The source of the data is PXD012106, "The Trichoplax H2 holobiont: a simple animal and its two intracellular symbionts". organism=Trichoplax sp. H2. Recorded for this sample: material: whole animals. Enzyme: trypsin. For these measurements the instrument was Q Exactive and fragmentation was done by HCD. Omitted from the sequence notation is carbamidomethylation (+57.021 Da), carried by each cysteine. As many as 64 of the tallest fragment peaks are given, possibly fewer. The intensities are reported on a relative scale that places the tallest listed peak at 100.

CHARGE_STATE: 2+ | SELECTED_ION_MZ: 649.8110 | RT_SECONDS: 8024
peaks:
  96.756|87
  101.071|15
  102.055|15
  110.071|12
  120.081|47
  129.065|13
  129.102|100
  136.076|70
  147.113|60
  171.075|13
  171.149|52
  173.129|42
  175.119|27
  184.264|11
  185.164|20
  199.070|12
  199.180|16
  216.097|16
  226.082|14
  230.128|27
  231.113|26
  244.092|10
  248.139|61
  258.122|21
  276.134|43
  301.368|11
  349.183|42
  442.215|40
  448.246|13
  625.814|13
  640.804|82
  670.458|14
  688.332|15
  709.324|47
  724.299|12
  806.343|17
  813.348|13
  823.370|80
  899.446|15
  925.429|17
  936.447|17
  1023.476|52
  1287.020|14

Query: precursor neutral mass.
1297.607 Da, the result of (m/z minus 1.00728) times 2.

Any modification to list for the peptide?
None.

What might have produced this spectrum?
QFSLNTCVSSR - secure, 99%

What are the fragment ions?
175.119 [y1+] | 349.183 [y3+] | 448.246 [y4+] | 709.324 [y6+] | 823.370 [y7+] | 936.447 [y8+] | 1023.476 [y9+] | 276.134 [b2+] | 806.343 [y7-NH3+] | 258.122 [b2-H2O+] | 101.071 [a1+] | 248.139 [a2+] | 640.804 [precursor-H2O++] | 216.097 [int. NT] | 120.081 [immonium F]

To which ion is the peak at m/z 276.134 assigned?
m/z 276.134 is b2+: the first 2 residues (QF), charge 1+.

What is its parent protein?
FZ domain-containing protein (TRIADDRAFT_61336, B3SAP9, Trichoplax adhaerens), residues 153 to 163.

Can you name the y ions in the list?
y1, y3, y4, y6, y7, y8 and y9.